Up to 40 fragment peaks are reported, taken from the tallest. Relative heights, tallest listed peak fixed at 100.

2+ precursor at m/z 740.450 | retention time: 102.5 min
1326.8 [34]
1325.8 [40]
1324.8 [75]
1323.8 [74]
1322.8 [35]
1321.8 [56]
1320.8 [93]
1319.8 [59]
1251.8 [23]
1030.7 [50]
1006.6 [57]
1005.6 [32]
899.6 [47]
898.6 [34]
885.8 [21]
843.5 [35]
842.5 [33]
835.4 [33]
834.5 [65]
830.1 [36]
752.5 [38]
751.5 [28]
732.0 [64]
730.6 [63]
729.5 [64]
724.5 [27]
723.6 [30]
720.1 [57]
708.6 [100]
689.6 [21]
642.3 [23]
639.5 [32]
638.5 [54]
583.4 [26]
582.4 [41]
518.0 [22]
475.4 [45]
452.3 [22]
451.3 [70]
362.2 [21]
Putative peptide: (tmtpro)-GIYLFMK(tmtpro)
Posterior probability: 99%
Elemental formula: C59[13C]14H116N10[15N]4O15S
Matched intensity: 27%
Cleavages seen: 6 of 6
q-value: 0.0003
Order taken from the database: none
Fragment assignments:
b_1: 362.2
y_1: 451.3
y_1 13C: 452.3
b_2: 475.4
y_2: 582.4
b_3: 638.5
a_4: 723.6
y_3: 729.5
b_4: 751.5
y_4: 842.5
b_5: 898.6
y_5: 1005.6

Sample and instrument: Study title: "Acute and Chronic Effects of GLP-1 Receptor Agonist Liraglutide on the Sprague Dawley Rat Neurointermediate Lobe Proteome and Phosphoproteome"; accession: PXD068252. Species: Rattus norvegicus. Protein cleavage by trypsin. The instrument in this experiment was Orbitrap Fusion Lumos; ions were fragmented by CID. Fragment tolerance: 0.5 m/z.